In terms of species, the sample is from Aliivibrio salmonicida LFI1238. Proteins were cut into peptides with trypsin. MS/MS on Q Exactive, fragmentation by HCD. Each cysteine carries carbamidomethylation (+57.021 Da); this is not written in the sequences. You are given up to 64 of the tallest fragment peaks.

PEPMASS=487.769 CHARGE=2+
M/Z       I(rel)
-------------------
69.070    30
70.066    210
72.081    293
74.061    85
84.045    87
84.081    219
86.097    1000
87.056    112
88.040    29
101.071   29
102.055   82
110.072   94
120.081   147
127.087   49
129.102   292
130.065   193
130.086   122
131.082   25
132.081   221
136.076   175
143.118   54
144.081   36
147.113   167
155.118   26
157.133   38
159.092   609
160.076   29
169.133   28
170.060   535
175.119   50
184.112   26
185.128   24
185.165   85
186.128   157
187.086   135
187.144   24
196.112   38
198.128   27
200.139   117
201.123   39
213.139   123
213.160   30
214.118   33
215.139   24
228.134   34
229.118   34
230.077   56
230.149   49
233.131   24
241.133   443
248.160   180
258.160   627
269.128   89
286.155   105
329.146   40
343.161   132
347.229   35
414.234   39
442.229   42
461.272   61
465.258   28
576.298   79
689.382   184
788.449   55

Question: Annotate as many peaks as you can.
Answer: 86.097 L/I immonium; 258.160 a2; 159.092 W immonium; 72.081 V immonium; 129.102 y1-H2O; 84.081 K-NH3 immonium; 689.382 y6; 248.160 y2; 147.113 y1; 343.161 internal IDN; 130.086 y1-NH3; 87.056 N immonium; 286.155 b2; 185.165 internal VI-CO; 74.061 T immonium; 576.298 y5; 461.272 y4; 230.077 internal DN; 788.449 y7; 230.149 y2-H2O; 442.229 internal VIDN; 329.146 internal DNV; 201.123 internal VT; 347.229 y3; 229.118 internal ID; 214.118 internal NV; 213.160 internal VI; 88.040 D immonium

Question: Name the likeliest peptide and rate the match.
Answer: WVIDNVTK
P(correct): 99%

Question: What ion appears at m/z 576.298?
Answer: m/z 576.298 = y5; the last 5 residues (DNVTK), charge 1+.